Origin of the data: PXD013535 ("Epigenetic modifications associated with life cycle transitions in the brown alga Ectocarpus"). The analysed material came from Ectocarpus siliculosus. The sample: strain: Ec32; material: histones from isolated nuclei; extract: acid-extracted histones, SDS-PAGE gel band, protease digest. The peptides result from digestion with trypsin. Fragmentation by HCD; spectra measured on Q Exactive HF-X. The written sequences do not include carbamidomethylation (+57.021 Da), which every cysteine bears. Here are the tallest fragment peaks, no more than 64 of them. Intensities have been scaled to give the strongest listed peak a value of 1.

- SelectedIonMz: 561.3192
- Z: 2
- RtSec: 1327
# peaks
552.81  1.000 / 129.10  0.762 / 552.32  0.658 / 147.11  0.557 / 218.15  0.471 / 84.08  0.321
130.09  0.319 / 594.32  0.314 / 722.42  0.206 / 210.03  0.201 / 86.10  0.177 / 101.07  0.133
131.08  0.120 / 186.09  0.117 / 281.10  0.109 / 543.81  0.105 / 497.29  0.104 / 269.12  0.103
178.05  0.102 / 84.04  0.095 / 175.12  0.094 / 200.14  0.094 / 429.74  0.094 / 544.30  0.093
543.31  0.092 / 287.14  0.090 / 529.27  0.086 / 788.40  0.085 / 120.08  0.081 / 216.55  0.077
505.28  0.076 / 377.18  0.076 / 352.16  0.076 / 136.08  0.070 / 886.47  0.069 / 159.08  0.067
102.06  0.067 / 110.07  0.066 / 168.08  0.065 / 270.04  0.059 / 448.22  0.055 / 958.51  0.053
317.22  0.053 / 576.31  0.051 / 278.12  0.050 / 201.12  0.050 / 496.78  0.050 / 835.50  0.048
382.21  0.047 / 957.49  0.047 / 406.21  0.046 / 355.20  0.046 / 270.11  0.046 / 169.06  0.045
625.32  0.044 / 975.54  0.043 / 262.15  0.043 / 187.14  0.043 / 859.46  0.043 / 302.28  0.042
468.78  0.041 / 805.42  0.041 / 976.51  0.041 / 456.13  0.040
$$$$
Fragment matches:
y1	147.11
y2	218.15
y3	317.22
y6	594.32
y7	722.42
y8	835.50
y9++	468.78
y10++	497.29
b2	186.09
b3	287.14
b8	805.42
y1-H2O	129.10
y1-NH3	130.09
y2-H2O	200.14
y2-NH3	201.12
b2-H2O	168.08
b2-NH3	169.06
b3-H2O	269.12
b3-NH3	270.11
b4-H2O	382.21
b8-NH3	788.40
a1	101.07
precursor-H2O++	552.32
precursor-NH3++	552.81
int(GT-CO)	131.08
int(GT)	159.08
int(GGY)	278.12
int(GGYV)	377.18
int(KGGY)	406.21
imm. Q-NH3	84.04
imm. K-NH3	84.08
imm. L/I	86.10
imm. Y	136.08
Best candidate: QGTLKGGYVAK (prob. 99%)
Molecular formula: C50H84N14O15 | Monoisotopic mass: 1120.6241 Da | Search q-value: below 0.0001 | Order not shown by the fragments: G6-Y8